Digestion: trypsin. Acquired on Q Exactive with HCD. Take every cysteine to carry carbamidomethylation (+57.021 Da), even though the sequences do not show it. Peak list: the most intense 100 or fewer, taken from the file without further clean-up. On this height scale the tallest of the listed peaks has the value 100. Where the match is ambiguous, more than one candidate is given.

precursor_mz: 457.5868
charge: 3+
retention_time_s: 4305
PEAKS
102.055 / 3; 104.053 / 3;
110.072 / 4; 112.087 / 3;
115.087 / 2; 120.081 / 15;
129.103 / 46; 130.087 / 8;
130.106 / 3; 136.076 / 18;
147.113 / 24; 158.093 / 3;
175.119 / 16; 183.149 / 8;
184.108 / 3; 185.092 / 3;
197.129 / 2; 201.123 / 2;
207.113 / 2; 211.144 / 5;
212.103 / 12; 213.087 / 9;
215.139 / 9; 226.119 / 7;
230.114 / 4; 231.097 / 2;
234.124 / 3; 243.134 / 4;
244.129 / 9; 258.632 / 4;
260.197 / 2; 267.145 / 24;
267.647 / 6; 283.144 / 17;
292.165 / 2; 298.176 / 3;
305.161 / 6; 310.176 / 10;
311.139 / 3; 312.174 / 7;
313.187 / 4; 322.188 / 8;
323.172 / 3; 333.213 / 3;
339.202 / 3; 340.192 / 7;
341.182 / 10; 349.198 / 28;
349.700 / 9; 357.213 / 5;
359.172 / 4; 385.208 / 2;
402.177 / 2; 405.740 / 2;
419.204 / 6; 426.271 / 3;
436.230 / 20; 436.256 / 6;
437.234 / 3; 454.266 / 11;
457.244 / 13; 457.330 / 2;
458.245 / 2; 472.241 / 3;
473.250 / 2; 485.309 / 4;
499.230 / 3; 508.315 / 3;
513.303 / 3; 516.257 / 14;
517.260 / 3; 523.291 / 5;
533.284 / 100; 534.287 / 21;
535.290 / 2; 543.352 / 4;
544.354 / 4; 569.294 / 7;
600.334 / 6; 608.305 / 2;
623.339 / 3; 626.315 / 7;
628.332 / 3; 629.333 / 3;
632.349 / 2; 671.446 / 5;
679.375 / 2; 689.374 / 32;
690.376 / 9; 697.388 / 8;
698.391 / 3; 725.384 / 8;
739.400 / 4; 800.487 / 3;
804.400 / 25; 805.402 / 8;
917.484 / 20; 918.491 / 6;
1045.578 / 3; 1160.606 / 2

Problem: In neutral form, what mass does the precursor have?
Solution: 1369.739 Da, obtained as 3 × (m/z − 1.00728).

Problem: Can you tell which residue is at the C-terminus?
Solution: It is arginine (R).

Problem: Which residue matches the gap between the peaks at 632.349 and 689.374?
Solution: The gap equals 57.025 and corresponds to glycine (G), which has a residue mass of 57.021.

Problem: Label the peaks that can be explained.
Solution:
175.119	y1 +R
322.188	y2 +F
436.230	y3 +N
533.284	y4 +P
267.145	y4++
632.349	y5 +V
689.374	y6 +G
804.400	y7 +D
917.484	y8 +I
1045.578	y9 +K
523.291	y9++
349.198	y9+++
1160.606	y10 +D
629.333	y11++ +P
211.144	b2 +LP
454.266	b4 +DK
739.400	b7 +IDG
158.093	y1-NH3
305.161	y2-NH3
419.204	y3-NH3
516.257	y4-NH3
258.632	y4-NH3++
436.256	b4-H2O
183.149	a2
298.176	a3
426.271	a4
184.108	internal PN-CO
185.092	internal PD-CO
197.129	internal VP
212.103	internal PN
213.087	internal PD
244.129	internal DK
341.182	internal PDK
357.213	internal DKI
359.172	internal PNF
385.208	internal IDGV
472.241	internal DKID
569.294	internal PDKID
626.315	internal PDKIDG
112.087	imm R-NH3
120.081	imm F
267.647	y4++ 13C
437.234	y3 13C
517.260	y4-NH3 13C
534.287	y4 13C
535.290	y4 13C2
690.376	y6 13C
805.402	y7 13C
918.491	y8 13C

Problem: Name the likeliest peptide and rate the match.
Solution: LPDKIDGVPNFR
Probability correct: 0.99